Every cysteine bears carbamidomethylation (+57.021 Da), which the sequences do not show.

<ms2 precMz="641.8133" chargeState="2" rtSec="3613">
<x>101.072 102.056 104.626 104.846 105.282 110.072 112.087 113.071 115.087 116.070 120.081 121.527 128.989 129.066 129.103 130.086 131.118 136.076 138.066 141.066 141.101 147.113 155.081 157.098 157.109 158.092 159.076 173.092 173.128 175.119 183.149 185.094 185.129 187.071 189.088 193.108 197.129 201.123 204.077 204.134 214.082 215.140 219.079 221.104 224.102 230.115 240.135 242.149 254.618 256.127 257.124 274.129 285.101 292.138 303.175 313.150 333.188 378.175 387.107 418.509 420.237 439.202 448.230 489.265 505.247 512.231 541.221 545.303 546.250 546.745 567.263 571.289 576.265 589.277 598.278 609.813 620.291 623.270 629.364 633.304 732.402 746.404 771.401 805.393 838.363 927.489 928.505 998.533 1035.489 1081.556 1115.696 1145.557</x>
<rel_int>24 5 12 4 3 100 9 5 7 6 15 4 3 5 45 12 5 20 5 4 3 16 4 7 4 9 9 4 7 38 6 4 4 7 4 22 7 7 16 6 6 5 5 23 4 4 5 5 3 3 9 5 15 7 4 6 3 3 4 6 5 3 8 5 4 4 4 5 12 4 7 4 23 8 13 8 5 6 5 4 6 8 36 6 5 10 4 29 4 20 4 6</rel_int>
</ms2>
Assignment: HM(+15.99)AGVPEEIQR
Confidence: 99%
Modified residues: oxidation on M2; Chemical formula: C53H87N17O18S; Calculated monoisotopic mass: 1281.6136 Da; Share of listed intensity explained: 41%; Bond coverage: 7 of 10; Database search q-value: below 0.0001; Source protein: Catalase (katA, P0A324); Position in protein: 448-458
Assigned peaks:
H immonium 110.07
y1 175.12
y6 771.40
y9 998.53
Q immonium 101.07
b2-CH4SO 221.10
b2 285.10
b10-NH3++ 546.25
y8 927.49
R-NH3 immonium 112.09
y1-NH3 158.09
b5-CH4SO 448.23
prec-CH4SO++ 609.81
b3-CH4SO 292.14
y10 1145.56
y4 545.30
E immonium 102.06
y2 303.18
prec-NH3++ 633.30
b5 512.23
y1-H2O 157.11

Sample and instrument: The origin of the sample is Bordetella bronchiseptica. Recorded for this sample: material: cells; medium: Stainer-Scholte medium. Digestion was done with trypsin. Data acquired on Q Exactive.